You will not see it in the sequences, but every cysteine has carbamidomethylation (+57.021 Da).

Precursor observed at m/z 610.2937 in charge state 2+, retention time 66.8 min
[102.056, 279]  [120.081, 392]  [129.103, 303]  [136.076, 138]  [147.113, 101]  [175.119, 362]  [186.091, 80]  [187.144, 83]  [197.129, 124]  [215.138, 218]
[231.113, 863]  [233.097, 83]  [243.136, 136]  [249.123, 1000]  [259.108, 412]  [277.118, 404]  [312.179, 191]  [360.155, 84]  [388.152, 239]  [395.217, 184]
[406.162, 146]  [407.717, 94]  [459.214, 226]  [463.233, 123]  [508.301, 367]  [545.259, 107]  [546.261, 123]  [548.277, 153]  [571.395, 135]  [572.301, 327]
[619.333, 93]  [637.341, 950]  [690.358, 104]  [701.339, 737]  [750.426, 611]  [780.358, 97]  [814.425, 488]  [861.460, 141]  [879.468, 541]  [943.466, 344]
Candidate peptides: {"EFEIELM[Oxidation]HR": 0.99}
Modified residues: oxidation on M7
Elemental formula: C53H82N14O17S
Error: +2.1 ppm
Intensity explained: 76%
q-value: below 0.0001
Protein: Citrate synthase (gltA, A0AAI8ML63)
Species: Helicobacter cinaedi
Neutral mass: 1218.573 Da
Residues whose order the peaks leave open: E1-F2
Explained peaks:
[102.056, 279](a1)  [120.081, 392](immonium F)  [129.103, 303](unknown)  [136.076, 138](unknown)  [147.113, 101](unknown)  [175.119, 362](y1)  [186.091, 80](unknown)  [187.144, 83](unknown)  [197.129, 124](unknown)  [215.138, 218](EI-CO internal)
[231.113, 863](unknown)  [233.097, 83](unknown)  [243.136, 136](EI internal)  [249.123, 1000](a2)  [259.108, 412](b2-H2O)  [277.118, 404](b2)  [312.179, 191](y2)  [360.155, 84](unknown)  [388.152, 239](b3-H2O)  [395.217, 184](y3-CH4SO)
[406.162, 146](b3)  [407.717, 94](y6^2+)  [459.214, 226](y3)  [463.233, 123](y7-H2O^2+)  [508.301, 367](y4-CH4SO)  [545.259, 107](unknown)  [546.261, 123](unknown)  [548.277, 153](unknown)  [571.395, 135](unknown)  [572.301, 327](y4)
[619.333, 93](unknown)  [637.341, 950](y5-CH4SO)  [690.358, 104](unknown)  [701.339, 737](y5)  [750.426, 611](y6-CH4SO)  [780.358, 97](unknown)  [814.425, 488](y6)  [861.460, 141](unknown)  [879.468, 541](y7-CH4SO)  [943.466, 344](y7)

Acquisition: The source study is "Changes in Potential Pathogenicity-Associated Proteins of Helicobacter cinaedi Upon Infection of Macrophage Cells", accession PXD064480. In terms of species, the sample is from Helicobacter cinaedi CCUG 18818 = ATCC BAA-847. The digesting enzyme was trypsin. These spectra were measured on Q Exactive HF.